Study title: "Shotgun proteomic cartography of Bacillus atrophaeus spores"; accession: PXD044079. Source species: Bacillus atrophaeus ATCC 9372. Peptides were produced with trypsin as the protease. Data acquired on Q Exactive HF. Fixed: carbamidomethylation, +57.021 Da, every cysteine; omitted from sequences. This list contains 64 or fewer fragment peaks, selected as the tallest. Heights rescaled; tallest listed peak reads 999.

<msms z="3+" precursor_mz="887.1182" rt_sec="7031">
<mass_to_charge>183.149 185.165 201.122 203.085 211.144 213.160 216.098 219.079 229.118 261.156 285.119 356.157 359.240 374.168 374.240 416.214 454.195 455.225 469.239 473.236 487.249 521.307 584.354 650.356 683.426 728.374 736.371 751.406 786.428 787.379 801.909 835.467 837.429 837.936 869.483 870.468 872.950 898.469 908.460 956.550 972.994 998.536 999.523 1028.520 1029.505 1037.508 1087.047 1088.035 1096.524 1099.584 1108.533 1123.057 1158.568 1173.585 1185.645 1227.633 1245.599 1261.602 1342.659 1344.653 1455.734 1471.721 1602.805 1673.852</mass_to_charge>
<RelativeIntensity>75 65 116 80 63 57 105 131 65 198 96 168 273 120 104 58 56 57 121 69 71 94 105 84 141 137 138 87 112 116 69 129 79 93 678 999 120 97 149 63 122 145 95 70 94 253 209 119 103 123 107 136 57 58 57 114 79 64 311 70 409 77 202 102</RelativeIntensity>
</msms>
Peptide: ISNTAVEEAAAFIDQTYGKEFLGGK (0.90)
Modifications: none; Molecular formula: C119H183N29O40; Mass error: +5.7 ppm; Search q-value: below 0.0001; Protein match: DNA topoisomerase 1 (topA, A0ABM5LW71); Position in protein: 306-330; Taxon: Bacillus atrophaeus; Stretches of unproven order: I1-S2, N3-T4, G18-K19, G23-K25
Assigned peaks:
m/z 261.156: y3
m/z 374.240: y4
m/z 521.307: y5
m/z 650.356: y6
m/z 835.467: y8
m/z 998.536: y9
m/z 1099.584: y10
m/z 1227.633: y11
m/z 1342.659: y12
m/z 1455.734: y13
m/z 728.374: y13^2
m/z 1602.805: y14
m/z 801.909: y14^2
m/z 1673.852: y15
m/z 837.429: y15^2
m/z 872.950: y16^2
m/z 908.460: y17^2
m/z 972.994: y18^2
m/z 1037.508: y19^2
m/z 1087.047: y20^2
m/z 201.122: b2
m/z 416.214: b4
m/z 487.249: b5
m/z 1028.520: y19-H2O^2
m/z 469.239: b5-H2O
m/z 216.098: int. NT
m/z 229.118: int. VE
m/z 374.168: int. SNTA
m/z 837.936: y15^2+i